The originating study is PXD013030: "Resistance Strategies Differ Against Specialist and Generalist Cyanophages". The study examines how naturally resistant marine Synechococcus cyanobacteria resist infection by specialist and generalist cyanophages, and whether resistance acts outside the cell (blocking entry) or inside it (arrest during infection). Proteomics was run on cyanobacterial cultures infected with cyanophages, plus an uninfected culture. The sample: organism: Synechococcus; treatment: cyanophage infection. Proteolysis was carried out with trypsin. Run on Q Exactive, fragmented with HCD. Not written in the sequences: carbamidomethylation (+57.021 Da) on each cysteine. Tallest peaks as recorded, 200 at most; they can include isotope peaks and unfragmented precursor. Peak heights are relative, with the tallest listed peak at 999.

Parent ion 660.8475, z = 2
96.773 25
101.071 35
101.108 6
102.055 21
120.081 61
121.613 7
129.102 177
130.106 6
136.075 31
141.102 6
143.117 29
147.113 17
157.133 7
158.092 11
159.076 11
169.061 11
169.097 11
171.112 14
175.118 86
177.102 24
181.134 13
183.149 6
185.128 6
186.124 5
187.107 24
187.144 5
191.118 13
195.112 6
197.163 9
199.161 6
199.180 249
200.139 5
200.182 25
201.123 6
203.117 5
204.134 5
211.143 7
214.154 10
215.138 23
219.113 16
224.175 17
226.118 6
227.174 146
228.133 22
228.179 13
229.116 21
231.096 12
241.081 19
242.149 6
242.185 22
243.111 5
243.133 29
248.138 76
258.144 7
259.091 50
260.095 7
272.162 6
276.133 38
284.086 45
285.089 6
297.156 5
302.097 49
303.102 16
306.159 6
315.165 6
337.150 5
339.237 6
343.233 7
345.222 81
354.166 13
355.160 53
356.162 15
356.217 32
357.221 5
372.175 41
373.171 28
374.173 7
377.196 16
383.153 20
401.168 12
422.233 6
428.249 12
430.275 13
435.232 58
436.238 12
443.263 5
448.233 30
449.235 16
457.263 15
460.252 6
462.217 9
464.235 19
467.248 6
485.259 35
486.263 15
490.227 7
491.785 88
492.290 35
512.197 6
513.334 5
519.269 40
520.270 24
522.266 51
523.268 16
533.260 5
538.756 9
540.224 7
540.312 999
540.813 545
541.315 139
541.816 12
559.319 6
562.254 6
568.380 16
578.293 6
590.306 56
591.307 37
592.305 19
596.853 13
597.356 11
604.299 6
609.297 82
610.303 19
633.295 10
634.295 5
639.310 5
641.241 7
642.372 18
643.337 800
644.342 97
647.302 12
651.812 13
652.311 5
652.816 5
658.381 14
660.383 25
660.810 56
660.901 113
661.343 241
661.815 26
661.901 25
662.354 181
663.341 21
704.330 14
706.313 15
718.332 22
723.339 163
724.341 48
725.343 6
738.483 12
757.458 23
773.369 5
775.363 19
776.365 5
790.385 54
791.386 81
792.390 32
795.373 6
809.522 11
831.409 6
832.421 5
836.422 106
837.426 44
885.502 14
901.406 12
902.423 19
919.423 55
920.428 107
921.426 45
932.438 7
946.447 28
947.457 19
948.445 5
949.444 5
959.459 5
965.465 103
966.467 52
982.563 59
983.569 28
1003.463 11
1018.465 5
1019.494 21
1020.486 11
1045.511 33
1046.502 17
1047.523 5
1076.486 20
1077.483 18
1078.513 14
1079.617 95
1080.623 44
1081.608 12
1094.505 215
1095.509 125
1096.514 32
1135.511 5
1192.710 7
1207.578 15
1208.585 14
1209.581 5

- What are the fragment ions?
  m/z 199.180: a2
m/z 1094.505: y9
m/z 723.339: y6
m/z 227.174: b2
m/z 1095.509: y9+i
m/z 836.422: y7
m/z 965.465: y8
m/z 175.118: y1
m/z 609.297: y5
m/z 435.232: y3
m/z 966.467: y8+i
m/z 522.266: y4
m/z 724.341: y6+i
m/z 837.426: y7+i
m/z 372.175: int. LEE
m/z 485.259: b4
m/z 1096.514: y9+2i
m/z 356.217: b3
m/z 136.075: imm(Y)
m/z 200.182: a2+i
m/z 102.055: imm(E)
m/z 1076.486: y9-H2O
m/z 610.303: y5+i
m/z 1077.483: y9-H2O+i
m/z 523.268: y4+i
m/z 486.263: b4+i
m/z 706.313: y6-NH3
m/z 457.263: a4
m/z 228.179: b2+i
m/z 354.166: int. LEE-H2O
m/z 436.238: y3+i
m/z 158.092: y1-NH3
m/z 538.756: y9-H2O^2
m/z 725.343: y6+2i
m/z 604.299: y10^2
m/z 467.248: b4-H2O
m/z 315.165: int. LNS
m/z 357.221: b3+i
m/z 948.445: y8-NH3
m/z 297.156: int. LNS-H2O
m/z 949.444: y8-NH3+i

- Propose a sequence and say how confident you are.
  - LLEELNSSPYR	fairly high, 90%
Another precursor seems to contribute: EGDVEEAAAAAMR (2+), giving b3 302.097, y2 306.159, y3 377.196, y4 448.233, y5 519.269, y6 590.306, y7 661.343, y8 790.385, y9 919.423